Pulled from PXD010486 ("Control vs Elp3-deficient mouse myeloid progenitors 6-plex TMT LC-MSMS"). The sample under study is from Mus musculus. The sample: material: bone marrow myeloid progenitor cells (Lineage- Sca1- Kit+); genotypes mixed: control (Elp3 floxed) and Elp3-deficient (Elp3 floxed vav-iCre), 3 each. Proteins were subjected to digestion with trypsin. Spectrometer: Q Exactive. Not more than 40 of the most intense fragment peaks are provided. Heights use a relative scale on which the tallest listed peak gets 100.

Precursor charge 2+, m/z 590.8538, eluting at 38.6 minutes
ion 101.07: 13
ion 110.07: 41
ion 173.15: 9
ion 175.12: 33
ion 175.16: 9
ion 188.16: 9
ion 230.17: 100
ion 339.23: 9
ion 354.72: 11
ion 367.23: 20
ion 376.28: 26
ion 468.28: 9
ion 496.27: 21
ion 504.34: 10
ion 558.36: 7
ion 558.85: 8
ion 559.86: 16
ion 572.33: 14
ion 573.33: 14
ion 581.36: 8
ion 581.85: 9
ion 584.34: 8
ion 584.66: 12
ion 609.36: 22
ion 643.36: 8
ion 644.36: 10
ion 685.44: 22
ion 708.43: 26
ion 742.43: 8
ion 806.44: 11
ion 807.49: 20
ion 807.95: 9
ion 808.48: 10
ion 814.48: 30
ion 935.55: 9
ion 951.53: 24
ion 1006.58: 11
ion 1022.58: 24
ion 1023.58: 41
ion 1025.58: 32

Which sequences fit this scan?
#1 [TMT6plex]-HELVVQAR [99%]

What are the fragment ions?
[(175.12, "y1"), (685.44, "y6"), (814.48, "y7"), (367.23, "b1"), (496.27, "b2"), (609.36, "b3"), (708.43, "b4"), (354.72, "b4++"), (807.49, "b5"), (935.55, "b6"), (468.28, "b6++"), (339.23, "a1"), (581.36, "a3"), (581.85, "p-H2O++"), (101.07, "Q immonium"), (110.07, "H immonium"), (230.17, "tag ion")]

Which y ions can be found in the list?
y1, y6 and y7.

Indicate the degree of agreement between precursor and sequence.
The expected m/z is 590.8536, making the error +0.3 ppm.

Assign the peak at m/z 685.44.
The m/z 685.44 peak is y6, meaning the last 6 residues (LVVQAR), charge 1+.